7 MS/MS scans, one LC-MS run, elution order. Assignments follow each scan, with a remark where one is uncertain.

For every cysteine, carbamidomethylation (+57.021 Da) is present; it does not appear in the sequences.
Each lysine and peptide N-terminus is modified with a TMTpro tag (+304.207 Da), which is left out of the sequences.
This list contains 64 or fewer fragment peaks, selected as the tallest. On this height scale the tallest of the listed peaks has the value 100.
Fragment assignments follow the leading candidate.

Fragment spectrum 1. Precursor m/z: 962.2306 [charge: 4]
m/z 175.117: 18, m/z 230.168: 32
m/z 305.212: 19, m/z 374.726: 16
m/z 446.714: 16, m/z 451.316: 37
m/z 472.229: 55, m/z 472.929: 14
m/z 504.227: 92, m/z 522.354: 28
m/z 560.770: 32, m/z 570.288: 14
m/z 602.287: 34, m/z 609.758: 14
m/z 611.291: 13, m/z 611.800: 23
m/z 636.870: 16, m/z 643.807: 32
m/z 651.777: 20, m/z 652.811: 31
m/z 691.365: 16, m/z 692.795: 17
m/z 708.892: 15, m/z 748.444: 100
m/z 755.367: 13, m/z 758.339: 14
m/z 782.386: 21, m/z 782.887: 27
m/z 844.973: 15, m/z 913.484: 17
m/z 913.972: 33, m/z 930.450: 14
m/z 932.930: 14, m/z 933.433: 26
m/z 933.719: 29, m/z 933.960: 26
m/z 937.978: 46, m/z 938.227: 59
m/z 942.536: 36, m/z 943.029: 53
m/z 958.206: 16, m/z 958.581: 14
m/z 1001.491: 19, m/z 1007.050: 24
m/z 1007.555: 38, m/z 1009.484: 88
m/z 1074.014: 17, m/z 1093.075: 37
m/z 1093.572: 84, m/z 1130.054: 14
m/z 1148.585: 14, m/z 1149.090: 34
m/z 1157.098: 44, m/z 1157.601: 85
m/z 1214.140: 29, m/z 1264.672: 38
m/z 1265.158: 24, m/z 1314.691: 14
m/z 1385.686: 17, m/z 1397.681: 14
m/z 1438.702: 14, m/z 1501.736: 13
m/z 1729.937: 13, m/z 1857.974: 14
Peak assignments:
y1 +K	451.32
y2 +A	522.35
y4 +PE	748.44
y4++	374.73
y6 +PL	958.58
y14++	942.54
y15++ +E	1007.05
y17++ +GD	1093.08
y18++ +Q	1157.10
y21++ +TTI	1314.69
b7++	609.76
y18-NH3++	1148.59
b4-H3PO4	755.37
b5-H3PO4++	446.71
b6-H3PO4++	504.23
b7-H3PO4++	560.77
b8-H3PO4++	611.29
b10-H2O++	758.34
b11-H3PO4++	782.39
b14-H3PO4++	932.93
tag ion	305.21
b11-H3PO4++ isotope	782.89
b14-H3PO4++ isotope	933.43
y14++ isotope	943.03
y15++ isotope	1007.56
y17++ isotope	1093.57
y18-NH3++ isotope	1149.09
y18++ isotope	1157.60
Ranked matches:
#1 S[+79.9663]FSM[+15.9949]HDLTTIQGDEPVGQRPYQPLPEAK	55%
#2 SFS[+79.9663]M[+15.9949]HDLTTIQGDEPVGQRPYQPLPEAK	30%
Too few site-determining ions to place the modification firmly.

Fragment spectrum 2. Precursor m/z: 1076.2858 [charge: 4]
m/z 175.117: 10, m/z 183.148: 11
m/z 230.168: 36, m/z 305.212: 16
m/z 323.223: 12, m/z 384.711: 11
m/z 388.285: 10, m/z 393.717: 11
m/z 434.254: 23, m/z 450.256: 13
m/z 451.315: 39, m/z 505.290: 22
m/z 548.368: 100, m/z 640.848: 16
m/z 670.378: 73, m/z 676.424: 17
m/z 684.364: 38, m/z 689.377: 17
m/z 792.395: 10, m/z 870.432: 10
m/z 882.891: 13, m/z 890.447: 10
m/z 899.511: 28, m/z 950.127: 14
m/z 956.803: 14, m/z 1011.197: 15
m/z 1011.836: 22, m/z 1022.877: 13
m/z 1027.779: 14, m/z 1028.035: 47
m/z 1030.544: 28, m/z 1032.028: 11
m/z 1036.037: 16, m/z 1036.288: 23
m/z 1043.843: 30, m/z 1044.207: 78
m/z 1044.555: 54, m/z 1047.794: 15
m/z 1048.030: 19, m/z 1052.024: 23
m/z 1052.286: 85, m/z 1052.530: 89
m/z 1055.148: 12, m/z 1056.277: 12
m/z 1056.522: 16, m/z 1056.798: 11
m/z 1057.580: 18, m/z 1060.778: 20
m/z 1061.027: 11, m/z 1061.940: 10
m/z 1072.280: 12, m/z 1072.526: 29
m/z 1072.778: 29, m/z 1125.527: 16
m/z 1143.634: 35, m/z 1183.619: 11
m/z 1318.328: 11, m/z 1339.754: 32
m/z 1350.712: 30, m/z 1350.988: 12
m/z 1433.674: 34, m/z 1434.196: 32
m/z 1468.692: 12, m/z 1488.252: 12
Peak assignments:
y1 +K	451.32
y2 +P	548.37
y3 +Q	676.42
y9	1339.75
y9++	670.38
b1 +E	434.25
b2 +A	505.29
b4 +PS	689.38
b6 +PL	899.51
b7 +M	1030.54
b8 +I	1143.63
b9++ +H	640.85
b10++ +S	684.36
b13++ +PQM[+15.9949]	870.43
tag ion	305.21
Ranked matches:
#1 EAPSPLMIHSPQM[+15.9949]SQFQSLTHQS[+79.9663]PPQQNVQPK	45%
#2 EAPSPLMIHSPQM[+15.9949]SQFQS[+79.9663]LTHQSPPQQNVQPK	20%
#3 EAPSPLMIHSPQM[+15.9949]S[+79.9663]QFQSLTHQSPPQQNVQPK	15%
#4 EAPSPLMIHSPQM[+15.9949]SQFQSLT[+79.9663]HQSPPQQNVQPK	10%
Too few site-determining ions to place the modification firmly.

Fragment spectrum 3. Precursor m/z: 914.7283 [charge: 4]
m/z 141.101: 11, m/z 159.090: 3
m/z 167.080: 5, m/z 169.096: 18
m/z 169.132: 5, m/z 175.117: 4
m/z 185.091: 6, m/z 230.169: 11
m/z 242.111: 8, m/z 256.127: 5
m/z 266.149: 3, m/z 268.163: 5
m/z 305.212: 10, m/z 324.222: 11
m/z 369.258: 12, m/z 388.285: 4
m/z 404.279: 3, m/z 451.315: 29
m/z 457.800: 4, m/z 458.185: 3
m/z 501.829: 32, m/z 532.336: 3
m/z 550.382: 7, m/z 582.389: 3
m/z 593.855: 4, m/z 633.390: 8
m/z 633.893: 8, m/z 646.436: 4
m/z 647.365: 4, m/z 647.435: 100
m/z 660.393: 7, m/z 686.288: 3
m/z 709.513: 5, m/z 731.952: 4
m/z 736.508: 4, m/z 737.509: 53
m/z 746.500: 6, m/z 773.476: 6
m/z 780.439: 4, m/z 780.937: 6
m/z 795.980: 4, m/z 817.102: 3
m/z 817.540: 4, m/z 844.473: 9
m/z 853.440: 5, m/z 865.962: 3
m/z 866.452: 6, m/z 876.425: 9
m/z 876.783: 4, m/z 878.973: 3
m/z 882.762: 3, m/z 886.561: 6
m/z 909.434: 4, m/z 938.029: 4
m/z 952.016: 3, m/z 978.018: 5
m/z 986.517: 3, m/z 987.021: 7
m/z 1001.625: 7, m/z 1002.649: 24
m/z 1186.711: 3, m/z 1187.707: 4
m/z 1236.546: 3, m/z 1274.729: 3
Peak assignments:
y1 +K	451.32
y2 +V	550.38
y3 +P	647.44
y3++	324.22
y4 +V	746.50
y5 +A	817.54
y6++ +P	457.80
y7 +S	1001.63
y8 +W	1187.71
b1 +K	737.51
b1++	369.26
b4 +PPA	1002.65
b4++	501.83
b9++	780.44
b10++ +Q	844.47
b12++ +SQ	952.02
b7-H3PO4++	633.39
b11-H2O++	878.97
b13-H3PO4++	986.52
a1	709.51
int PA-CO	141.10
int PS-H2O	167.08
int PA	169.10
int PS	185.09
int SPA	256.13
int PPA	266.15
int PAV	268.16
int PPS[+79.9663]PVQ	686.29
imm. W	159.09
tag ion	305.21
b7-H3PO4++ isotope	633.89
b9++ isotope	780.94
b13-H3PO4++ isotope	987.02
Ranked matches:
#1 KPPAPPS[+79.9663]PVQSQS[+79.9663]PSTNWSPAVPVK	65%
#2 KPPAPPS[+79.9663]PVQS[+79.9663]QSPSTNWSPAVPVK	25%
#3 KPPAPPS[+79.9663]PVQSQSPS[+79.9663]TNWSPAVPVK	5%
Too few site-determining ions to place the modification firmly.

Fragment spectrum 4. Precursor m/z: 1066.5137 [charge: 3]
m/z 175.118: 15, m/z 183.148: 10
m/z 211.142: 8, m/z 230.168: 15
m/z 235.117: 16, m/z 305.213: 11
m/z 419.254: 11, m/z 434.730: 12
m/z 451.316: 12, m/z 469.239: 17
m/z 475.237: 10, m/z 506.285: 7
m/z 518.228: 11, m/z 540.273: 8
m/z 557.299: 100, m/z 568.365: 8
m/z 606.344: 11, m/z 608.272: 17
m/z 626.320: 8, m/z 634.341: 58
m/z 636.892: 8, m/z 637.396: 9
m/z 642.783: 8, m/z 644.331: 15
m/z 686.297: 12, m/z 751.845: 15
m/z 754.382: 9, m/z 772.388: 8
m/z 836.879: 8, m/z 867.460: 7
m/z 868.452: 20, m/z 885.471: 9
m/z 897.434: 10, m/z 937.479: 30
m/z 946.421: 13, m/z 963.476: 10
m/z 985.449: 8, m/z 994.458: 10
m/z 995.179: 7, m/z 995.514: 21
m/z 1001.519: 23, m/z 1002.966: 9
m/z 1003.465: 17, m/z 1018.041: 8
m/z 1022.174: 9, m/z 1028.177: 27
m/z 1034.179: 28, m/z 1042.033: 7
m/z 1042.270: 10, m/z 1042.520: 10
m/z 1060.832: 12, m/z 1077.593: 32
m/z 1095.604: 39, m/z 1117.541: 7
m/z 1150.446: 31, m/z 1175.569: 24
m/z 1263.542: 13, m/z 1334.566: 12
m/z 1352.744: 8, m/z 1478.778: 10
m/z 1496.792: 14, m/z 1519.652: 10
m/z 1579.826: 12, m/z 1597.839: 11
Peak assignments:
y1 +R	175.12
y5	557.30
y6 +S	644.33
y7 +Q	772.39
y8 +L	885.47
y10 +PL	1095.60
y13 +GSL	1352.74
y15 +SG	1496.79
y16 +T	1597.84
b1 +N	419.25
b2 +S	506.29
b3 +Q	634.34
b5 +PH	868.45
b5++	434.73
b6++ +S[+79.9663]	518.23
y5-NH3	540.27
y6-H2O	626.32
y7-H2O	754.38
y8-H2O	867.46
y10-H2O	1077.59
y15-H2O	1478.78
y16-H2O	1579.83
b6-H3PO4	937.48
b6-H3PO4++	469.24
b8-H3PO4++	608.27
b11-H3PO4++	751.85
b16-H3PO4++	946.42
b17-H3PO4++	1002.97
a3	606.34
precursor-NH3+++	1060.83
int LP-CO	183.15
int LP	211.14
int PH	235.12
tag ion	305.21
b17-H3PO4++ isotope	1003.47
Ranked matches:
#1 NSQPHS[+79.9663]PT[+79.9663]SSLTSGGSLPLLQSPPSTR	65%
#2 NSQPHS[+79.9663]PTS[+79.9663]SLTSGGSLPLLQSPPSTR	15%
#3 NSQPHS[+79.9663]PTSS[+79.9663]LTSGGSLPLLQSPPSTR	10%
Too few site-determining ions to place the modification firmly.

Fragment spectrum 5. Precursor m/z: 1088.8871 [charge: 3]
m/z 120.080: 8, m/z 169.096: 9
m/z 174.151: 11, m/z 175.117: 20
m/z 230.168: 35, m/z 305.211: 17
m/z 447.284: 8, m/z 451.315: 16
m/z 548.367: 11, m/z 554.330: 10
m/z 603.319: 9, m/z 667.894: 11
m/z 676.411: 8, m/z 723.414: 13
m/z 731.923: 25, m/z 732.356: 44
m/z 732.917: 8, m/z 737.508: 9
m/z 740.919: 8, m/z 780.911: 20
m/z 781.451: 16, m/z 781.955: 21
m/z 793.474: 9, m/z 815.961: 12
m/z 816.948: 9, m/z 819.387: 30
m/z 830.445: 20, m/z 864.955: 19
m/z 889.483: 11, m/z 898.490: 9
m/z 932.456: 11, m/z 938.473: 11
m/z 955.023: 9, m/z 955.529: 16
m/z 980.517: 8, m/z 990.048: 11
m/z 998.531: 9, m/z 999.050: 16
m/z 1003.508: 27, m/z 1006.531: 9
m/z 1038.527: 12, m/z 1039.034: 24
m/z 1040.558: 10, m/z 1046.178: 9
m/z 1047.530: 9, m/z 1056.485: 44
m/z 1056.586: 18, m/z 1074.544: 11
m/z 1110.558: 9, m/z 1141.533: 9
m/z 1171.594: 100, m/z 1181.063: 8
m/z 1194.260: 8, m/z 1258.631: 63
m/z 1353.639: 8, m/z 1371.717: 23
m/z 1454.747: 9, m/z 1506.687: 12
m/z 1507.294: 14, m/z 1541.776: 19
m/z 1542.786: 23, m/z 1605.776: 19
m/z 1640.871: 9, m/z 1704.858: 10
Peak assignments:
y1 +R	175.12
y7	732.36
y8 +S	819.39
y10 +AL	1003.51
y11 +A	1074.54
y12 +P	1171.59
y13 +S	1258.63
y14 +L	1371.72
y16 +SM[+15.9949]	1605.78
b1 +K	737.51
b5++	603.32
b8++ +LNQ	780.91
b9++ +V	830.45
b13++	1047.53
y15-CH4SO	1454.75
y16-CH4SO	1541.78
b3-H3PO4++	447.28
b5-H3PO4++	554.33
b7-H3PO4++	667.89
b8-H3PO4++	731.92
b9-H3PO4++	781.45
b10-H2O++	864.96
b11-H3PO4++	898.49
b11-H2O++	938.47
b12-H3PO4++	955.02
b13-H2O++	1038.53
int PA	169.10
tag ion	305.21
b9-H3PO4++ isotope	781.96
b12-H3PO4++ isotope	955.53
b13-H2O++ isotope	1039.03
y16-CH4SO isotope	1542.79
Ranked matches:
#1 KSS[+79.9663]VDLNQVSM[+15.9949]LSPAALSPASSSQR	60%
#2 KS[+79.9663]SVDLNQVSM[+15.9949]LSPAALSPASSSQR	35%
Too few site-determining ions to place the modification firmly.

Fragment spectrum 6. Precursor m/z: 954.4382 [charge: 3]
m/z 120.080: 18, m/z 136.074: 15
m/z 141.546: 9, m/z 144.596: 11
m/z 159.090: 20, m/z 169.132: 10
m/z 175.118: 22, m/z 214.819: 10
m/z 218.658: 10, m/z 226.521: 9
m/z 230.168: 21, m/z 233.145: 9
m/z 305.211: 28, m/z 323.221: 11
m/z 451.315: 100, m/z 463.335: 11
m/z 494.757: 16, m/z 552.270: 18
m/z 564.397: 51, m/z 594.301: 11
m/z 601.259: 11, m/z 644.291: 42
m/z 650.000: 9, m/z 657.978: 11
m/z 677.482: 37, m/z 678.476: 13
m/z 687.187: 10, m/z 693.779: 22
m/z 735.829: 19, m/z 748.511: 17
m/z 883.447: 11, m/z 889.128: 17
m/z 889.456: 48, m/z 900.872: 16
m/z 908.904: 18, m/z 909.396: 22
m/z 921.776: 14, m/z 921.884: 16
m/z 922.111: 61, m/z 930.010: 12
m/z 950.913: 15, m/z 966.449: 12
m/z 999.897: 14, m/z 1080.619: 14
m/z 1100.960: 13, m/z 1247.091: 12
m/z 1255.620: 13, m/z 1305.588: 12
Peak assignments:
y1 +K	451.32
y2 +I	564.40
y3 +L	677.48
y4 +A	748.51
b8++	601.26
b13++	909.40
b7-H3PO4++	494.76
b8-H3PO4++	552.27
b10-H3PO4	1305.59
b10-NH3++	693.78
b13-NH3++	900.87
precursor-H3PO4+++	921.78
imm. W	159.09
tag ion	305.21
Ranked matches:
#1 RGTGQS[+79.9663]DDSDIWDDT[+79.9663]ALIK	65%
#2 RGT[+79.9663]GQSDDSDIWDDT[+79.9663]ALIK	10%
#3 RGTGQS[+79.9663]DDS[+79.9663]DIWDDTALIK	10%
Too few site-determining ions to place the modification firmly.

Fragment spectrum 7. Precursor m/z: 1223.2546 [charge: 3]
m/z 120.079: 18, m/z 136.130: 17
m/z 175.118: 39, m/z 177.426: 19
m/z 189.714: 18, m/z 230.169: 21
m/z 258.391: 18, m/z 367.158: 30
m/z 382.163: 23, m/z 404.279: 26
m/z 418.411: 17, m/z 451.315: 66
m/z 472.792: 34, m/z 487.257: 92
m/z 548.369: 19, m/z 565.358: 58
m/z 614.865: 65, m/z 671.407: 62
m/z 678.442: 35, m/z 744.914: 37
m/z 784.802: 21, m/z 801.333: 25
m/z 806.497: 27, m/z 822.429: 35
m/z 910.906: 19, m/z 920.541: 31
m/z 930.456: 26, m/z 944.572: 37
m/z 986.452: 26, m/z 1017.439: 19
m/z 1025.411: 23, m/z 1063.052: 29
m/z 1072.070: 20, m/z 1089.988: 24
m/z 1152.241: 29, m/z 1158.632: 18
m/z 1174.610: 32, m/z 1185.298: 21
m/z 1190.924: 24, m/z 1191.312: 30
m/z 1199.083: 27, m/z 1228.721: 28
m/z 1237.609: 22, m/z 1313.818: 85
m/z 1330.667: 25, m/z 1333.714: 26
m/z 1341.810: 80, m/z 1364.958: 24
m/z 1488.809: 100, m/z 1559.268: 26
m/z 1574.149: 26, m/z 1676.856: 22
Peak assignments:
y1 +R	175.12
y5	487.26
b6	944.57
b6++	472.79
b9 +GVQ	1228.72
b9++	614.87
b10 +L	1341.81
b10++	671.41
y14-H3PO4	1330.67
a10	1313.82
int PPGD	367.16
imm. F	120.08
Ranked matches:
#1 RVVLGDGVQLPPGDYSTT[+79.9663]PGGTLFSTT[+79.9663]PGGTR	10%
#2 RVVLGDGVQLPPGDYS[+79.9663]TTPGGTLFSTT[+79.9663]PGGTR	10%
#3 RVVLGDGVQLPPGDYSTT[+79.9663]PGGTLFS[+79.9663]TTPGGTR	5%
#4 RVVLGDGVQLPPGDYS[+79.9663]TTPGGTLFS[+79.9663]TTPGGTR	5%
Too few site-determining ions to place the modification firmly.

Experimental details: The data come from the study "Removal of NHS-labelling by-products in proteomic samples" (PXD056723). The study covers Homo sapiens and Bos taurus. Conditions of this sample: strain: Expi293; material: cell line tryptic peptides; treatment: pooled quench conditions; extract: phosphopeptide enriched (Zr IMAC); pooled channels: Tris, hydroxylamine, methylamine quench. Peptides were produced with trypsin as the protease. Instrument and fragmentation method: Orbitrap Ascend, HCD.